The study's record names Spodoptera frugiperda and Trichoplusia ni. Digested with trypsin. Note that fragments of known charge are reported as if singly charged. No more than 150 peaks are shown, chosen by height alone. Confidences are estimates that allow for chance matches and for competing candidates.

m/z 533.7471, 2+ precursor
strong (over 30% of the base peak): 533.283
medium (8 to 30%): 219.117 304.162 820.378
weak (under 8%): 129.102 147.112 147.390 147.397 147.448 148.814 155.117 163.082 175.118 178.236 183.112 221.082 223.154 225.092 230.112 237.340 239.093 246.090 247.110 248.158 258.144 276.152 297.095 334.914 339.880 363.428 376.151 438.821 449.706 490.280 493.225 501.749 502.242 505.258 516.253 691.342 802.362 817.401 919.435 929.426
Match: M[Oxidation]VEWTQEK, probability 99%
Modifications: oxidation on M1
Elemental formula: C46H71N11O16S
Error: -0.4 ppm
Intensity explained: 21%
Protein: Cytosolic non-specific dipeptidase (LOC113492664, A0A7E5VCN0)
Protein positions: 46-53
Organism: Trichoplusia ni
Precursor neutral mass: 1065.480 Da
Stretches of unproven order: M1-V2, T5-Q6
Assigned peaks: 820.378 [y6] | 219.117 [a2] | 691.342 [y5] | 505.258 [y4] | 147.112 [y1] | 802.362 [y6-H2O] | 376.151 [b3] | 247.110 [b2] | 129.102 [y1-H2O] | 276.152 [y2] | 258.144 [y2-H2O] | 230.112 [internal TQ] | 183.112 [b2-CH4SO]